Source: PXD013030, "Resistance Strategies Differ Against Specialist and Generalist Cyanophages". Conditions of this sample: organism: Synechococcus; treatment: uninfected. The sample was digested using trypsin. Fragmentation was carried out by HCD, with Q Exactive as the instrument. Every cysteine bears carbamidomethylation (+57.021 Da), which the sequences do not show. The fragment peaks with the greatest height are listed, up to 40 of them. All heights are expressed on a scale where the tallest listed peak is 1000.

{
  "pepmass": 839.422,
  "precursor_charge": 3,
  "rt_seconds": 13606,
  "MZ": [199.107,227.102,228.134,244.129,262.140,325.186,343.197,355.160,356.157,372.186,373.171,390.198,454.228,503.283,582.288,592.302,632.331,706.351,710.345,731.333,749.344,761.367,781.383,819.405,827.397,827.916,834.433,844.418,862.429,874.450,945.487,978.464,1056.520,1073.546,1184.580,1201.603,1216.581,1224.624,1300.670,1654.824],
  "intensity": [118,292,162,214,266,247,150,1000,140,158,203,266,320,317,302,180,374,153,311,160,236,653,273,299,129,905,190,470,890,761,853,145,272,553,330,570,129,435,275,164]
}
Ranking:
* ITQFTDGVPEQVQQALEELQDK (99%)
Modifications: none | Elemental formula: C109H174N28O40 | Monoisotopic mass: 2515.2442 Da | Share of listed intensity explained: 85% | Bond coverage: 11 of 21 | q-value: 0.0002
Assignments: 355.16 is int(PEQ), 827.92 is y14++, 862.43 is b8, 945.49 is y8, 874.45 is y7, 761.37 is y6, 1201.60 is y10, 1073.55 is y9, 844.42 is b8-H2O, 1184.58 is y10-NH3, 454.23 is int(VPEQ), 503.28 is y4, 710.35 is int(PEQVQQ), 582.29 is int(PEQVQ), 819.41 is y14-NH3++, 227.10 is int(PE), 1300.67 is y11, 1056.52 is y9-NH3, 262.14 is y2, 390.20 is y3, 325.19 is b3-H2O, 244.13 is y2-H2O, 373.17 is y3-NH3, 834.43 is a8, 592.30 is y10-H2O++, 1654.82 is y14, 228.13 is int(QV), 372.19 is y3-H2O, 343.20 is b3, 1216.58 is b11, 199.11 is int(PE-CO)